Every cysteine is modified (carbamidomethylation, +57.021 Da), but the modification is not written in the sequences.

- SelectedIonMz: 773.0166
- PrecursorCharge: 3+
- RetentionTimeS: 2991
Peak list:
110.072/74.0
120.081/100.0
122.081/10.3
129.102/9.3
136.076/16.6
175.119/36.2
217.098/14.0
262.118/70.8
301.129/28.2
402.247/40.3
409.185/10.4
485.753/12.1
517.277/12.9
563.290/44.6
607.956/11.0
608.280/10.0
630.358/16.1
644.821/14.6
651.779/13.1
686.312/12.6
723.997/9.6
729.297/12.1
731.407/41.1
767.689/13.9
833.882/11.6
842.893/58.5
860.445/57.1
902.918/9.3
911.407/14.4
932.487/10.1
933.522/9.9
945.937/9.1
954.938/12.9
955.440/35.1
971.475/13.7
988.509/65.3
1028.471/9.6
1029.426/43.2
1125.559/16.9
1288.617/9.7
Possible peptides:
  FNFSHGSHDYHQETIDNLR 99%
Monoisotopic mass: 2316.0308 Da | Error: -1.2 ppm | Matched intensity: 85% | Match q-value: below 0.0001 | Protein match: Pyruvate kinase (LOC101265671, A0A3Q7EDU1) | Location: 81-99 | Observed mass: 2316.028 Da
Matched peaks: 175.119 is y1, 402.247 is y3, 517.277 is y4, 630.358 is y5, 731.407 is y6, 860.445 is y7, 988.509 is y8, 1125.559 is y9, 563.290 is y9++, 1288.617 is y10, 644.821 is y10++, 842.893 is y14++, 911.407 is y15++, 954.938 is y16++, 1028.471 is y17++, 723.997 is y18+++, 262.118 is b2, 409.185 is b3, 1029.426 is b9, 729.297 is b12++, 971.475 is y8-NH3, 485.753 is y8-H2O++, 833.882 is y14-H2O++, 902.918 is y15-NH3++, 945.937 is y16-H2O++, 301.129 is internal YH, 110.072 is Imm-H, 120.081 is Imm-F, 136.076 is Imm-Y

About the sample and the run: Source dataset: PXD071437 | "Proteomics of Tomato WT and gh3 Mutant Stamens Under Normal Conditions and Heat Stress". Sample origin: Solanum lycopersicum. The sample: strain: Micro-Tom; material: stamens from 10 mm floral buds. Protease for the digest: trypsin. The mass spectrometer was Q Exactive.